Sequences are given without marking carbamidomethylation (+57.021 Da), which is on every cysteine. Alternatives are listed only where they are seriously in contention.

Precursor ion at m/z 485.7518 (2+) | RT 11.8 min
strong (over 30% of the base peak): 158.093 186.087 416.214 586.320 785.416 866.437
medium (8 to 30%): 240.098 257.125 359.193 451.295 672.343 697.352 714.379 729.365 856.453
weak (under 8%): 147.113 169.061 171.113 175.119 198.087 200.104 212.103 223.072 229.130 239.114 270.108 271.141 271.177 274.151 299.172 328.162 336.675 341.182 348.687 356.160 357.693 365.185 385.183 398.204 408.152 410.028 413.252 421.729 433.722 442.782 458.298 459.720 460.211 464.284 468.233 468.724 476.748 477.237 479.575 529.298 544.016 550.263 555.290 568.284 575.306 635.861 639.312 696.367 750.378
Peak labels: 147.11 y1+, 359.19 y3+, 416.21 y4+, 529.30 y5+, 586.32 y6+, 714.38 y7+, 357.69 y7++, 785.42 y8+, 856.45 y9+, 186.09 b2+, 257.13 b3+, 385.18 b4+, 555.29 b6+, 341.18 y3-H2O+, 398.20 y4-H2O+, 696.37 y7-H2O+, 697.35 y7-NH3+, 348.69 y7-H2O++, 169.06 b2-NH3+, 239.11 b3-H2O+, 240.10 b3-NH3+, 158.09 a2+, 229.13 a3+, 476.75 p-H2O++, 477.24 p-NH3++, 171.11 internal GL, 200.10 internal AQ, 270.11 internal GPD, 271.14 internal AAQ, 299.17 internal QGL, 328.16 internal AAQG
Top candidate: NAAQGLGPDK
Posterior probability: 99%
Modified residues: none; Elemental formula: C40H67N13O15; Calculated mass: 969.4880 Da; Precursor error: +1.1 ppm; Share of listed intensity explained: 76%; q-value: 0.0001; Order taken from the database: P8-D9

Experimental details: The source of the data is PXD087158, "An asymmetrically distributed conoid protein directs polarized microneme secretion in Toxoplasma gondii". Origin (species): Toxoplasma gondii ME49. Proximity-labelling proteomics in Toxoplasma gondii to map protein neighbourhoods of the inner conoid. CF5-TurboID samples were compared with cytosolic TurboID controls, and N- and C-terminal ICAT TurboID fusions were compared with matching controls, with two to three biological replicates each. Biotinylated proteins enriched on streptavidin magnetic beads, separated by SDS-PAGE, in-gel reduced, alkylated and trypsin-digested; peptides analysed by LC-MS/MS on Orbitrap Astral and Orbitrap Eclipse. The sample: extract: streptavidin enrichment of biotinylated proteins, in-gel tryptic digest. Proteolysis was carried out with trypsin.